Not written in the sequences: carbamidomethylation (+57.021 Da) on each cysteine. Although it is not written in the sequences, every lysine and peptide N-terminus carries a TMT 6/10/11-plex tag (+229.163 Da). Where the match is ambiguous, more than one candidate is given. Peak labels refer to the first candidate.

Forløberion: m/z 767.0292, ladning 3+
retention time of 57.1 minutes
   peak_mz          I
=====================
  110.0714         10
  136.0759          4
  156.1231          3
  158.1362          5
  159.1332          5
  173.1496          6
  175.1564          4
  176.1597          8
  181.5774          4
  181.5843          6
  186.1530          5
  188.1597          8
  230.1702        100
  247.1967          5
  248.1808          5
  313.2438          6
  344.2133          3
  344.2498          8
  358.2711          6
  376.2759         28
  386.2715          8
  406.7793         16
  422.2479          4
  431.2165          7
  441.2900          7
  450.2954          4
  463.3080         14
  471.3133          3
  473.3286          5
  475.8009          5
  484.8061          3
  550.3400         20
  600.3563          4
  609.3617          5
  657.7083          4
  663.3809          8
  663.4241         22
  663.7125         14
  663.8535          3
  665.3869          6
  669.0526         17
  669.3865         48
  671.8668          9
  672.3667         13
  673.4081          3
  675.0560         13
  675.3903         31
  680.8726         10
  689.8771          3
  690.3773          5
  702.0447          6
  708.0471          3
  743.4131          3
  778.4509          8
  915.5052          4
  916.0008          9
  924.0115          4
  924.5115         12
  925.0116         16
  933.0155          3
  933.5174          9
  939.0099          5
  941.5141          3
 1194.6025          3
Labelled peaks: 376.2759 -> y1 +K; 463.3080 -> y2 +S; 550.3400 -> y3 +S; 663.4241 -> y4 +I; 778.4509 -> y5 +D; 386.2715 -> b1 +R; 406.7793 -> b3-H3PO4^2; 450.2954 -> b4-H3PO4^2; 136.0759 -> imm. Y; 230.1702 -> tag ion
Suggested sequence: RKS[Phospho]SS[Phospho]NY[Phospho]DISSK - 0.50; or RKS[Phospho]S[Phospho]S[Phospho]NYDISSK - 0.40
The doubt is over which residue is modified.
Observed mass: 2298.066 Da

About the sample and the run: Biological source: Plasmodium falciparum 3D7. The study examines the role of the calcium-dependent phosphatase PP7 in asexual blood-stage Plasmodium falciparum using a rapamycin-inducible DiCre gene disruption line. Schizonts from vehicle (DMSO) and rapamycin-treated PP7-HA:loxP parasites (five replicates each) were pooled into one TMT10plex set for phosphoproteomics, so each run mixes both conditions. The peptides result from digestion with trypsin. Peptides were fragmented with HCD and the spectra were recorded on Orbitrap Eclipse.